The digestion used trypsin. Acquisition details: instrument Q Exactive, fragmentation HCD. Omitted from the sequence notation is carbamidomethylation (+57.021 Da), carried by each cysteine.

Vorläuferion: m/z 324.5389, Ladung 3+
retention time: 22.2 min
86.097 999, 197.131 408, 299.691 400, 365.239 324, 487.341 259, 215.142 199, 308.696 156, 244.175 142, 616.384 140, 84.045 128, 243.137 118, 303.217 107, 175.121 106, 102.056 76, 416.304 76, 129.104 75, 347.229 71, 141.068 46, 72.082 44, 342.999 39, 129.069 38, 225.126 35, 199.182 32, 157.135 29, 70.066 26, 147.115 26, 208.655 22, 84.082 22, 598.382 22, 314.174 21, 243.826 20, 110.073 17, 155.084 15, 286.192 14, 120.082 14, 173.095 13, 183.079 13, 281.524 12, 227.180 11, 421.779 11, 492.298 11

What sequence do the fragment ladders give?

The precursor at m/z 324.5389 with charge 3+ has a neutral mass of 970.595 Da.

Beginning at water plus a proton (19.018), read the y ions from the C-terminus:
y1 175.121: +156.103 = R
y2 303.217: +128.096 = K
y3 416.304: +113.087 = L/I
y4 487.341: +71.037 = A
y5 616.384: +129.043 = E
What is left from the last y ion to MH+: 355.22 = residues not identified by this step

Putting the steps together: (355.22 Da)EALKR. This is not a full sequence. I and L are not distinguished.

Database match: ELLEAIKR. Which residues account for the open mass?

355.22 = ELL (calculated 355.211)
The peptide's calculated mass is 970.581 Da.

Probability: 0.99
Peak labels: 86.097 immonium L/I, 299.691 y5-H2O^2, 365.239 y6^2, 487.341 y4, 215.142 a2, 308.696 y5^2, 244.175 y4^2, 616.384 y5, 84.045 immonium E-H2O, 243.137 b2, 303.217 y2, 175.121 y1, 102.056 a1, 416.304 y3, 225.126 b2-H2O, 199.182 int(LL-CO), 208.655 y3^2, 84.082 immonium K-NH3, 314.174 int(LEA), 286.192 y2-NH3, 281.524 y7^3, 227.180 int(LL), 421.779 y7^2